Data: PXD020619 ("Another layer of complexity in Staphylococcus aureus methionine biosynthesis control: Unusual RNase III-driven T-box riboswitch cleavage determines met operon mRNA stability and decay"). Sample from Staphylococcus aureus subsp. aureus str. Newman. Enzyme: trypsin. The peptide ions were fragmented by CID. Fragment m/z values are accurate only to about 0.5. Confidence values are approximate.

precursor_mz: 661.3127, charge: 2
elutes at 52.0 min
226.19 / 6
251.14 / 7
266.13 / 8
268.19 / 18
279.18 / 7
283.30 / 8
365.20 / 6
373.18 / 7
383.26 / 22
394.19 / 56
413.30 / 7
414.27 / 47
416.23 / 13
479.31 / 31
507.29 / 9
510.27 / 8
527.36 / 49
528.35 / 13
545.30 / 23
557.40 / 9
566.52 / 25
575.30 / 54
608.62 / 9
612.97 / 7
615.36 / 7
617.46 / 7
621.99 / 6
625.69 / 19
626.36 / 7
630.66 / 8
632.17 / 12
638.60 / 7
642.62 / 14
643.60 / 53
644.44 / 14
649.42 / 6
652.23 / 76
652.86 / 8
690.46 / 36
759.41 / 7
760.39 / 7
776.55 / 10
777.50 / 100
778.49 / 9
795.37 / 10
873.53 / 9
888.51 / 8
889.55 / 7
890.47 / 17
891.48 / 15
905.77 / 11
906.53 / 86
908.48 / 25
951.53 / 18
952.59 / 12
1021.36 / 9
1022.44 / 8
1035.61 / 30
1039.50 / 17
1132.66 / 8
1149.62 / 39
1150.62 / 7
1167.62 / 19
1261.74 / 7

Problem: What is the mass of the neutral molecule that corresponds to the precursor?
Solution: 1320.611 Da, which is the difference m/z − 1.00728 multiplied by 2.

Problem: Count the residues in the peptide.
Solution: Length: 11 residues.

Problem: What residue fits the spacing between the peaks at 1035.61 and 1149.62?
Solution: Subtraction gives 114.01, which matches the residue mass of asparagine (N) (114.04).

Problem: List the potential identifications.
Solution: ATNEESYLMQK(+8.01)
P(correct): 99%

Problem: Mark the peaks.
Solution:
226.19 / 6 [unassigned]
251.14 / 7 [unassigned]
266.13 / 8 [unassigned]
268.19 / 18 [unassigned]
279.18 / 7 [unassigned]
283.30 / 8 [y2]
365.20 / 6 [unassigned]
373.18 / 7 [unassigned]
383.26 / 22 [unassigned]
394.19 / 56 [unassigned]
413.30 / 7 [unassigned]
414.27 / 47 [y3]
416.23 / 13 [b4]
479.31 / 31 [unassigned]
507.29 / 9 [unassigned]
510.27 / 8 [y4-17]
527.36 / 49 [y4]
528.35 / 13 [y4 M+1]
545.30 / 23 [b5]
557.40 / 9 [unassigned]
566.52 / 25 [y9-18^2+]
575.30 / 54 [y9^2+]
608.62 / 9 [unassigned]
612.97 / 7 [unassigned]
615.36 / 7 [b6-17]
617.46 / 7 [unassigned]
621.99 / 6 [unassigned]
625.69 / 19 [unassigned]
626.36 / 7 [unassigned]
630.66 / 8 [unassigned]
632.17 / 12 [unassigned]
638.60 / 7 [unassigned]
642.62 / 14 [unassigned]
643.60 / 53 [unassigned]
644.44 / 14 [unassigned]
649.42 / 6 [unassigned]
652.23 / 76 [p-18^2+]
652.86 / 8 [unassigned]
690.46 / 36 [y5]
759.41 / 7 [y6-18]
760.39 / 7 [y6-17]
776.55 / 10 [unassigned]
777.50 / 100 [y6]
778.49 / 9 [y6 M+1]
795.37 / 10 [b7]
873.53 / 9 [unassigned]
888.51 / 8 [y7-18]
889.55 / 7 [unassigned]
890.47 / 17 [b8-18]
891.48 / 15 [unassigned]
905.77 / 11 [unassigned]
906.53 / 86 [y7]
908.48 / 25 [b8]
951.53 / 18 [unassigned]
952.59 / 12 [unassigned]
1021.36 / 9 [unassigned]
1022.44 / 8 [unassigned]
1035.61 / 30 [y8]
1039.50 / 17 [b9]
1132.66 / 8 [y9-17]
1149.62 / 39 [y9]
1150.62 / 7 [unassigned]
1167.62 / 19 [b10]
1261.74 / 7 [unassigned]

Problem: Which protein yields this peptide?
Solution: Putative formate dehydrogenase SAV2309 (SAV2309, Q931G2), residues 362 to 372.

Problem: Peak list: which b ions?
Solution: b4, b5, b7, b8, b9 and b10.

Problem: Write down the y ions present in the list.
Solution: y2, y3, y4, y5, y6, y7, y8 and y9.

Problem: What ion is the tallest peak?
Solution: m/z 777.50 is assigned as y6, that is, the last 6 residues (SYLMQK), charge 1+.